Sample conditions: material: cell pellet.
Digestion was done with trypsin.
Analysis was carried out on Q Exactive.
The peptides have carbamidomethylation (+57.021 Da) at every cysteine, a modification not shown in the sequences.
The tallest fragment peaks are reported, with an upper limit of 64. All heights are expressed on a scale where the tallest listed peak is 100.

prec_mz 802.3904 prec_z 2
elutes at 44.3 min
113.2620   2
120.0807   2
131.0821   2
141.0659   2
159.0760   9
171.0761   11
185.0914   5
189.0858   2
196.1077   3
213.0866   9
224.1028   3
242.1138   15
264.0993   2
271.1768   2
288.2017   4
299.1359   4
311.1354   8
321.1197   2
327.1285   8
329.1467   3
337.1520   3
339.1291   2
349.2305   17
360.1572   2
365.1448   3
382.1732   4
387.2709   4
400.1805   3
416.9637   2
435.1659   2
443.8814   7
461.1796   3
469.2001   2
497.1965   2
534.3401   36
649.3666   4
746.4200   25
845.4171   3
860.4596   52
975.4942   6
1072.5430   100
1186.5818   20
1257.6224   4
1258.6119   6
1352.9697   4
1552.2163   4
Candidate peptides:
* GTTSANPDNPDFVIR 99%
Modifications: none
Elemental formula: C68H106N20O25
Precursor mass error: +1.5 ppm
Explained intensity: 79%
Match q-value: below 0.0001
Protein: Flagellar hook-associated protein 1 (flgK, A0A0B7GSY7)
Order taken from the database: G1-T2, T3-S4, I14-R15
Assigned peaks: 120.0807 immonium F, 131.0821 a2, 141.0659 b2-H2O, 159.0760 b2, 171.0761 internal-TS-H2O, 185.0914 internal-PD-CO, 189.0858 internal-TS, 213.0866 internal-PD, 242.1138 b3-H2O, 271.1768 y2-NH3, 288.2017 y2, 327.1285 internal-NPD, 329.1467 b4-H2O, 360.1572 internal-PDF, 387.2709 y3, 400.1805 b5-H2O, 534.3401 y4, 649.3666 y5, 746.4200 y6, 860.4596 y7, 975.4942 y8, 1072.5430 y9, 1186.5818 y10, 1257.6224 y11